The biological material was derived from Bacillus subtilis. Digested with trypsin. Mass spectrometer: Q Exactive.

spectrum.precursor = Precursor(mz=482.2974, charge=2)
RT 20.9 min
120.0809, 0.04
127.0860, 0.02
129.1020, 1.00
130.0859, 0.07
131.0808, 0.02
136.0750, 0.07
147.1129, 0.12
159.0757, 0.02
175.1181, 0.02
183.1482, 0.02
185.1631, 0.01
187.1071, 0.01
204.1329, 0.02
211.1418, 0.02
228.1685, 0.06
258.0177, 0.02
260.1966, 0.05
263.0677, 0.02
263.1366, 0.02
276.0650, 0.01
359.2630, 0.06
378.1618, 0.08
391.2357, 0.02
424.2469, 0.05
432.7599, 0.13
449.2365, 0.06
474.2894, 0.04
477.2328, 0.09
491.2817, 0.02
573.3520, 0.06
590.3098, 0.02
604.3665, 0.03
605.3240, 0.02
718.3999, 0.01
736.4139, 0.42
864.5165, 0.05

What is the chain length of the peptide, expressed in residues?
Peptide length = 8 residues.

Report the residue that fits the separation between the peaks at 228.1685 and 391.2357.
The residue matching the gap of 163.0672 is tyrosine (Y), residue mass 163.0633.

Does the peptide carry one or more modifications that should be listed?
No modifications to list.

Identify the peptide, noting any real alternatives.
VKYVDVIK (confident)

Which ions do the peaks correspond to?
147.1129 = y1; 260.1966 = y2; 359.2630 = y3; 474.2894 = y4; 573.3520 = y5; 736.4139 = y6; 864.5165 = y7; 432.7599 = y7++; 228.1685 = b2; 391.2357 = b3; 605.3240 = b5; 129.1020 = y1-H2O; 130.0859 = y1-NH3; 718.3999 = y6-H2O; 424.2469 = y7-NH3++; 211.1418 = b2-NH3; 263.1366 = internal YV; 378.1618 = internal YVD; 477.2328 = internal YVDV; 136.0750 = imm. Y